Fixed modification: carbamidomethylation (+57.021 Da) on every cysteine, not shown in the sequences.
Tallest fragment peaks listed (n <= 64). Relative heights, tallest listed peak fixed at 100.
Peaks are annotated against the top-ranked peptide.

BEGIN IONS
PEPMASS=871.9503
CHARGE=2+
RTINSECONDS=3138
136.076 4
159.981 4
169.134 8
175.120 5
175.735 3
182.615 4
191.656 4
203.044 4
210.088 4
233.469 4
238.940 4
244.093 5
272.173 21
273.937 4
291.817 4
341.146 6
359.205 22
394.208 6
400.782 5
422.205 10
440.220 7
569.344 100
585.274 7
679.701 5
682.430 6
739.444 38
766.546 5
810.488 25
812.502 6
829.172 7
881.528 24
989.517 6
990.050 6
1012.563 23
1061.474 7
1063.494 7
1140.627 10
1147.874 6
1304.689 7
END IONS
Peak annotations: y1 (175.12), y2 (272.17), y3 (359.21), y5 (569.34), y6 (682.43), y7 (739.44), y8 (810.49), y9 (881.53), y10 (1012.56), y11 (1140.63), b2 (244.09), b3 (341.15), b4 (440.22), b10 (1061.47), b4-18 (422.21), b5-18 (585.27), Imm-Y (136.08)
Peptide call: Q[Deamidated]NPVYQMAAGLPLSPR, 0.60; else QN[Deamidated]PVYQMAAGLPLSPR, 0.40
Taxon: Homo sapiens; Measured neutral mass: 1741.886 Da

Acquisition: The sample analysed here came from Homo sapiens. Fragmentation by HCD.